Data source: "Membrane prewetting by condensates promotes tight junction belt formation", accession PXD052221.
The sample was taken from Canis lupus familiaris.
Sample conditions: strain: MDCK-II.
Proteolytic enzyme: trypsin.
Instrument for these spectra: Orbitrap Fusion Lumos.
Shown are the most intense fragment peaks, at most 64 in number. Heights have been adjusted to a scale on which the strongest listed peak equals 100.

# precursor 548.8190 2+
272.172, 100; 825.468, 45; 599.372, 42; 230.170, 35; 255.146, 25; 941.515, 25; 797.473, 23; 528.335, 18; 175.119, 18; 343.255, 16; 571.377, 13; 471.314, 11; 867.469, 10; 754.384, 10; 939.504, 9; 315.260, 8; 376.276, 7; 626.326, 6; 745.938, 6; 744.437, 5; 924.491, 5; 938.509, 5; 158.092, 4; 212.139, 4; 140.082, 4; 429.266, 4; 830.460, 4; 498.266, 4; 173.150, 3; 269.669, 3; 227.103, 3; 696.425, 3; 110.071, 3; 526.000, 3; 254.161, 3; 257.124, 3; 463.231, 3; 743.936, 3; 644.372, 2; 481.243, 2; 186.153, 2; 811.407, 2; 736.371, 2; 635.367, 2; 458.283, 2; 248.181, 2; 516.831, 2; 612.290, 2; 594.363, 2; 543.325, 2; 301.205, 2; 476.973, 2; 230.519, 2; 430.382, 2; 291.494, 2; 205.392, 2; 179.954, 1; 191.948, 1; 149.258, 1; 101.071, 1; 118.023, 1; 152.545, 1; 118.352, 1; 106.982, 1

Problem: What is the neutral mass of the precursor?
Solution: With 1.00728 as the proton mass, (m/z − 1.00728) × 2 = 1095.623 Da.

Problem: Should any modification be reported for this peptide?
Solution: Yes, report a TMT 6/10/11-plex tag on the N-terminus.

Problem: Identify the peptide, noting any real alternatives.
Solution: [+229.1629]-LQGAPEPR
Estimated confidence: almost certain

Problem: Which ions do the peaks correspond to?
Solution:
- 175.12: y1+
- 272.17: y2+
- 498.27: y4+
- 626.33: y6+
- 754.38: y7+
- 343.26: b1+
- 471.31: b2+
- 528.34: b3+
- 599.37: b4+
- 696.43: b5+
- 825.47: b6+
- 158.09: y1-NH3+
- 254.16: y2-H2O+
- 255.15: y2-NH3+
- 481.24: y4-NH3+
- 736.37: y7-H2O+
- 315.26: a1+
- 571.38: a4+
- 797.47: a6+
- 227.10: internal PE
- 257.12: internal QGA
- 101.07: imm Q
- 230.17: tag ion

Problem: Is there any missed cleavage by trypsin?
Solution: Zero missed sites.

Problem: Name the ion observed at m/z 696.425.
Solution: m/z 696.425 is assigned as b5+, that is, the first 5 residues (LQGAP), charge 1+.